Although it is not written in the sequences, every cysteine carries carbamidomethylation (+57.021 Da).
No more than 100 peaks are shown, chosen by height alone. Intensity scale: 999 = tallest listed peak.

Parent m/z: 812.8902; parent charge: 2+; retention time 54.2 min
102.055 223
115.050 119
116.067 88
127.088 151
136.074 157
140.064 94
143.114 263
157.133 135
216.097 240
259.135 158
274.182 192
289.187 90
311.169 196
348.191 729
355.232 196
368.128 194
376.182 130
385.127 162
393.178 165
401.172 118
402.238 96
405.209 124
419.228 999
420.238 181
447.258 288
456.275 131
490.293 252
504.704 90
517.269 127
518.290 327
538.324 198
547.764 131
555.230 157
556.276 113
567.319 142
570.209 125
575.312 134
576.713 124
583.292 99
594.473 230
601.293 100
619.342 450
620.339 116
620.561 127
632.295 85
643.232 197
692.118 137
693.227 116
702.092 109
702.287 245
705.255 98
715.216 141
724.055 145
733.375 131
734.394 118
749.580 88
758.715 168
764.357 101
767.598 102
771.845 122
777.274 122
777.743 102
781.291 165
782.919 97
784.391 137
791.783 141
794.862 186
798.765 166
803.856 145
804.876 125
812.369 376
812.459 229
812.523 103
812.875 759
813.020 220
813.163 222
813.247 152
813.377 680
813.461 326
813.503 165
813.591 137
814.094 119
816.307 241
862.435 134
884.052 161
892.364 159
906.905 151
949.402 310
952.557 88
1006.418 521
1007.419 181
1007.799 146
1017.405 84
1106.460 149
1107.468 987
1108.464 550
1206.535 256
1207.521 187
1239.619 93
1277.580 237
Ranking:
1. ALYAVTGGEMDGDAVR 99%
Molecular formula: C68H109N19O25S | Precursor error: +5.9 ppm | Intensity explained: 40% | Bonds covered: 10 of 15 | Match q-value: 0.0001 | From protein: Transcription antitermination protein (HFX_0025, I3R0K9) | Residues: 24-39 | Taxon: Haloferax mediterranei | Measured neutral mass: 1623.766 Da
Identified fragments:
E immonium 102.055
Y immonium 136.074
a2 157.133
internal-TGG 216.097
y2 274.182
b3 348.191
b4 419.228
internal-LYAV 447.258
y5 517.269
b5 518.290
b6 619.342
y6 632.295
b8 733.375
parent²⁺ 812.875
b9 862.435
y8 892.364
y9 949.402
y10 1006.418
y10 iso1 1007.419
y11 1107.468
y11 iso1 1108.464
y12 1206.535
y13 1277.580

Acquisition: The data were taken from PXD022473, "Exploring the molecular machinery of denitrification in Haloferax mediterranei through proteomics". Source species: Haloferax mediterranei ATCC 33500. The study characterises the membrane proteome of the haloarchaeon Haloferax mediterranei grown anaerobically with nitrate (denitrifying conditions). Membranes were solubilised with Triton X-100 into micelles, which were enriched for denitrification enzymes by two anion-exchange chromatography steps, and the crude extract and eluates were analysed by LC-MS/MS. Experimental condition: strain: R-4 (ATCC 33500); material: membrane fraction (detergent micelles); genotype: wild type; treatment: anaerobic with 50 mM nitrate (denitrifying); time: 6 days anaerobic incubation; medium: 20% salt water with 0.5% yeast extract; extract: Triton X-100 solubilised membrane proteins; method: reversed-phase peptide LC, positive ESI QTOF, Auto MS/MS. Protease for the digest: trypsin. Fragmentation used: CID.